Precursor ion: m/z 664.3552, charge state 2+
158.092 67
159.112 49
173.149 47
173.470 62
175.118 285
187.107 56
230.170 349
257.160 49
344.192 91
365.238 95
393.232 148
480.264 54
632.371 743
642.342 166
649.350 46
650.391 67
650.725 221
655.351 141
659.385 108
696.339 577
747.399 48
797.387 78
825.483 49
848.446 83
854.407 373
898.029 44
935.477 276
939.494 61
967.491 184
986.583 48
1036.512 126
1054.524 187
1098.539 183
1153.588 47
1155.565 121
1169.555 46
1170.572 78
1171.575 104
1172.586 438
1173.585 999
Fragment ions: 158.092 y1-NH3; 159.112 int SV-CO; 175.118 y1; 187.107 int SV; 230.170 tag ion; 257.160 y2-NH3; 344.192 y3-NH3; 365.238 a1; 393.232 b1; 480.264 b2; 632.371 y6; 655.351 precursor-H2O++; 696.339 b4; 747.399 y7; 797.387 b5; 848.446 y8; 854.407 b6; 935.477 y9; 939.494 a7; 967.491 b7; 1036.512 b8-H2O; 1054.524 b8; 1153.588 b9
Peptide call: [TMT6plex]-YSTDTGISVR
Confidence: near certain, 99%
Calculated monoisotopic mass: 1326.6982 Da | Taxon: Chaetomium thermophilum | Observed mass: 1326.696 Da | Stretches of unproven order: none

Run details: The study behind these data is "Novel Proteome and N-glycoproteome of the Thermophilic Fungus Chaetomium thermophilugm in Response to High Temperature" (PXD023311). The sample analysed here came from Thermochaetoides thermophila. Sample conditions: strain: CGMCC 3.17990; material: mycelium; medium: CCM medium; time: 3 days growth; temperature: 30, 50 and 55 °C mixed in one TMT set; fraction: 1. Protease: trypsin. Acquisition: HCD on Q Exactive Plus.